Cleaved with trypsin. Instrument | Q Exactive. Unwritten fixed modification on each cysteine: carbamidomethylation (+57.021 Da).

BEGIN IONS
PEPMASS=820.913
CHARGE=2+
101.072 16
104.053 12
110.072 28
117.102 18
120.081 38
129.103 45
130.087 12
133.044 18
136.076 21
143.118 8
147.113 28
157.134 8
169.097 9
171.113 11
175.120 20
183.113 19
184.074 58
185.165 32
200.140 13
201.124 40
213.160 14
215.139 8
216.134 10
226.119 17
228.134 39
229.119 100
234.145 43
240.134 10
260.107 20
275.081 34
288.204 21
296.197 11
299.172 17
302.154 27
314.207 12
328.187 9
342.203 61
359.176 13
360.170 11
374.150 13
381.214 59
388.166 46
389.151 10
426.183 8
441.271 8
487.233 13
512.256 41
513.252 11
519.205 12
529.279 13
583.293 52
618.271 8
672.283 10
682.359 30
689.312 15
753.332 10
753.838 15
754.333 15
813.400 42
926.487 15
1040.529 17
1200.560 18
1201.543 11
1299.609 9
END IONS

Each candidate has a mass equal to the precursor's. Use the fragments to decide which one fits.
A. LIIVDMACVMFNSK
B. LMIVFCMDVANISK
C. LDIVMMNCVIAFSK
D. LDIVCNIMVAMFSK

D, sequence LDIVCNIMVAMFSK. Number of matched b and y ions: 2 for A, 2 for B, 8 for C and 13 for D.

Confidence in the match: almost certain
Identified fragments: immonium M = 104.053, immonium F = 120.081, y1-H2O = 129.103, y1-NH3 = 130.087, immonium C(cam) = 133.044, int(VA-CO) = 143.118, y1 = 147.113, int(VA) = 171.113, int(IV-CO) = 185.165, int(NI-CO) = 200.140, a2 = 201.124, int(IV) = 213.160, y2-H2O = 216.134, int(NI) = 228.134, b2 = 229.119, y2 = 234.145, int(VC) = 260.107, int(CN) = 275.081, int(MVA) = 302.154, a3 = 314.207, int(DIV) = 328.187, b3 = 342.203, int(NIM) = 359.176, int(VCN) = 374.150, y3 = 381.214, int(CNI) = 388.166, b4 = 441.271, int(IVCN) = 487.233, y4 = 512.256, int(CNIM) = 519.205, y5 = 583.293, y6 = 682.359, y7 = 813.400, y8 = 926.487, y9 = 1040.529, y10 = 1200.560